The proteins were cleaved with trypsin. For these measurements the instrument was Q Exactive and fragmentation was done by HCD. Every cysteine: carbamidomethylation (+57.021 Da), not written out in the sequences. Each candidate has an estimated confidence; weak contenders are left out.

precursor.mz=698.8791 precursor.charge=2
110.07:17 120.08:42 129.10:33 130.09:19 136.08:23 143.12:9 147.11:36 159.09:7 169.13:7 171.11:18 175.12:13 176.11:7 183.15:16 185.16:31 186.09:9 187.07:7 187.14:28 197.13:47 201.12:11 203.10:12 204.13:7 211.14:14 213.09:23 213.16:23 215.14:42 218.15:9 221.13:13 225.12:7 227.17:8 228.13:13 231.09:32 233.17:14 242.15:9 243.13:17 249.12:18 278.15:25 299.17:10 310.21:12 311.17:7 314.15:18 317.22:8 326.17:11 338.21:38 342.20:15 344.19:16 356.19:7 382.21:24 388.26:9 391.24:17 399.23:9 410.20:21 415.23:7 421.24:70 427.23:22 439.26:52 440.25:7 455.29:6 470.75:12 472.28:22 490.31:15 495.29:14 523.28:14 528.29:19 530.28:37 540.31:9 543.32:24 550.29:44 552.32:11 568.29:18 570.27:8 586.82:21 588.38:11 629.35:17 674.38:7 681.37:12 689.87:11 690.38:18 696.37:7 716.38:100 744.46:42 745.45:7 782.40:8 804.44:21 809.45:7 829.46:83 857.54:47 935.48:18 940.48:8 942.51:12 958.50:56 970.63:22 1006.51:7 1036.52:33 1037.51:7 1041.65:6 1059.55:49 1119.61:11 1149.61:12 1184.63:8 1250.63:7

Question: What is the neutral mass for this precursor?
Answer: Neutral mass: 1395.744 Da; formula: (m/z − 1.00728) × 2.

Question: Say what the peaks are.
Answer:
mz,ion
147.11,y1
278.15,y2
391.24,y3
528.29,y4
629.35,y5
716.38,y6
829.46,y7
415.23,y7^2
958.50,y8
1059.55,y9
530.28,y9^2
586.82,y10^2
225.12,b2
338.21,b3
439.26,b4
568.29,b5
1006.51,b9
1119.61,b10
1250.63,b11
129.10,y1-H2O
130.09,y1-NH3
940.48,y8-H2O
470.75,y8-H2O^2
421.24,b4-H2O
550.29,b5-H2O
197.13,a2
310.21,a3
689.87,p-H2O^2
187.14,LT-CO internal
201.12,IS internal
215.14,LT internal
227.17,IL internal
243.13,EI internal
110.07,imm H

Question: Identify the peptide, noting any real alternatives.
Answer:
1. [Gln->pyro-Glu]-QILTEISTHLMK (prob. 0.99)
Probable second peptide in the scan: LGANAILGVSLAVAK [z=2] - b2 171.11, y2 218.15, b3 242.15, y3 317.22, y4 388.26, b5 427.23, b6 540.31, y8 744.46, y9 857.54, y10 970.63